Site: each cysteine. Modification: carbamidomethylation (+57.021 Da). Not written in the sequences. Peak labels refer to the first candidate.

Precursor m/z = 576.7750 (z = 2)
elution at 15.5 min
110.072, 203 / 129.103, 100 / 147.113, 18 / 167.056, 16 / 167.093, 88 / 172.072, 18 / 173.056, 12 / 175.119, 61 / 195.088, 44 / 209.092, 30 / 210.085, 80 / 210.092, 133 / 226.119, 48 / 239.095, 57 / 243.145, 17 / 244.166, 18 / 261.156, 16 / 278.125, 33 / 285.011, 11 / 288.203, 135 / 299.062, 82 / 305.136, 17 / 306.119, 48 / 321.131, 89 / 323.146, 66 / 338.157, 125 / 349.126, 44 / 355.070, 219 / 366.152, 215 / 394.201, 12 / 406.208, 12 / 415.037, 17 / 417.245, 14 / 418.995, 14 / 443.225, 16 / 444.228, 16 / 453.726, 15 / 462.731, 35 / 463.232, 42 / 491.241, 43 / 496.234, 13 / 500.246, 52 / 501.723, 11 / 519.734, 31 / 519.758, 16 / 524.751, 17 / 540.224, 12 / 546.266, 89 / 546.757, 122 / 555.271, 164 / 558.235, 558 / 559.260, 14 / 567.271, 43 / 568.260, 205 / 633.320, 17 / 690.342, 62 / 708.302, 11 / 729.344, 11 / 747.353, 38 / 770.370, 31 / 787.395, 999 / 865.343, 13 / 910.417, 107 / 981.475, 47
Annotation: 110.072 immonium H, 167.093 int. GH-CO, 172.072 b1, 175.119 y1, 195.088 int. GH, 288.203 y2, 338.157 a3, 349.126 b3-NH3, 366.152 b3, 394.201 y7 2+, 417.245 y3, 453.726 y8-H2O 2+, 462.731 y8 2+, 491.241 y9 2+, 568.260 prec-NH3 2+, 633.320 y5, 690.342 y6, 770.370 y7-NH3, 787.395 y7, 865.343 b8, 981.475 y9
Peptide: [+43.0058]-QGHPGSEELR (very high, 99%)
Theoretical neutral mass: 1151.5319 Da; Precursor error: +3.0 ppm; Share of listed intensity explained: 49%; Protein: Zinc finger protein 142 (ZNF142, P52746); Stretches of unproven order: S6-E7

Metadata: Sample: Homo sapiens. Recorded for this sample: strain: U2OS; material: cells; method: Q Exactive HF; fraction: F0. Digestion of the proteins employed trypsin. For these spectra the fragmentation method was HCD.